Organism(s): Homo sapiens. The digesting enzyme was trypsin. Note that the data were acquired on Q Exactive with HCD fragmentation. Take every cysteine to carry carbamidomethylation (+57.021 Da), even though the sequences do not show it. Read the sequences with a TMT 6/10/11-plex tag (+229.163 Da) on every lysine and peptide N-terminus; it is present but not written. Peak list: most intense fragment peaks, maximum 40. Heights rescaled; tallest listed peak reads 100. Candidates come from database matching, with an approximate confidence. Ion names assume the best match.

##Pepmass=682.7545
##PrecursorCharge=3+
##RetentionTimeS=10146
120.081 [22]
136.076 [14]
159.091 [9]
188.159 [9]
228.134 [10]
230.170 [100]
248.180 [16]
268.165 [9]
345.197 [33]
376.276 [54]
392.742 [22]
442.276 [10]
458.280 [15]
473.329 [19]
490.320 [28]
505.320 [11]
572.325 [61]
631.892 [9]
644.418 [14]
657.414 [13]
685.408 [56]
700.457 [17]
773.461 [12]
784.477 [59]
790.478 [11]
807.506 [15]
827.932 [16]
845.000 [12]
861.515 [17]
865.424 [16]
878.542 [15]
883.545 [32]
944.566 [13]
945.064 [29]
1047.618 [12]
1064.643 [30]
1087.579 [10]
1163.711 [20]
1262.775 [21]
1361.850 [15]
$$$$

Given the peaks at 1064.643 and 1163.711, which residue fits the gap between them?
Gap: 99.068 | Match: valine (V) | Residue mass: 99.068

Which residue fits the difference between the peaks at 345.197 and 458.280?
The distance between the peaks is 113.083, which fits the residue mass of leucine or isoleucine (L/I), 113.084.

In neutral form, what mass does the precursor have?
The expression (m/z − 1.00728) × 3 evaluates to 2045.242 Da.

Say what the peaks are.
y1 +K 376.28 | y5 807.51 | y6 +A 878.54 | y8 +SV 1064.64 | y9 +V 1163.71 | y10 +V 1262.78 | y10^2 631.89 | y11 +V 1361.85 | b1 +D 345.20 | b2 +L 458.28 | b3 +N 572.33 | b4 +I 685.41 | b5 +V 784.48 | b6 +V 883.55 | y5-17 790.48 | y6-17 861.52 | y8-17 1047.62 | a4 657.41 | int LN 228.13 | imm(F) 120.08 | whole tag 230.17

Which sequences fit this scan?
DLNIVVVSVAGAFRK (confident, 99%)

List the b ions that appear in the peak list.
b1, b2, b3, b4, b5 and b6.

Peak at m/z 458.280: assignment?
m/z 458.280, ion b2, the first 2 residues (DL), charge 1+.